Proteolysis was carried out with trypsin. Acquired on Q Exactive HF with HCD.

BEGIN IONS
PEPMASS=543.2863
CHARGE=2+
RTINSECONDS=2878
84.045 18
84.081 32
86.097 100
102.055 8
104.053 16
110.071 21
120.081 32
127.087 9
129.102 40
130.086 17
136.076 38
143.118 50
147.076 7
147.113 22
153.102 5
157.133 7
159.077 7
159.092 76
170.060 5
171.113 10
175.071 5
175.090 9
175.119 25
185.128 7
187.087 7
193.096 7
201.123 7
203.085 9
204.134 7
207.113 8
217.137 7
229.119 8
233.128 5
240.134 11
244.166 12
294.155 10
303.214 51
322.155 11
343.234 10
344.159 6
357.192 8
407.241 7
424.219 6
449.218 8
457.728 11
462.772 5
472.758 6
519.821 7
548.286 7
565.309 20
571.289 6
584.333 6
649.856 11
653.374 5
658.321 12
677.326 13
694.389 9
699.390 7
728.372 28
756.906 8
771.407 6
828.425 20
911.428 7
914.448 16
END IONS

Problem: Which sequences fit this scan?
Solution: GTVGLSFGYGK (prob. 99%)

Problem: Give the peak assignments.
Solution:
| m/z | ion |
|---|---|
| 84.081 | immonium K-NH3 |
| 86.097 | immonium L/I |
| 120.081 | immonium F |
| 129.102 | y1-H2O |
| 130.086 | y1-NH3 |
| 136.076 | immonium Y |
| 147.113 | y1 |
| 159.077 | b2 |
| 204.134 | y2 |
| 240.134 | b3-H2O |
| 424.219 | y4 |
| 571.289 | y5 |
| 658.321 | y6 |
| 771.407 | y7 |
| 828.425 | y8 |

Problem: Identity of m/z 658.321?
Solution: At m/z 658.321 the ion is y6, which denotes the last 6 residues (SFGYGK), charge 1+.

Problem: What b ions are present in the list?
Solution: b2.

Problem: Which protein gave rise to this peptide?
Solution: Prokaryotic molybdopterin-containing oxidoreductase family, iron-sulfur binding subunit (SAMN05192545_2802, A0ABY0USE0, Maribacter dokdonensis), residues 658 to 668 (not unique: other genes encoding it, 1).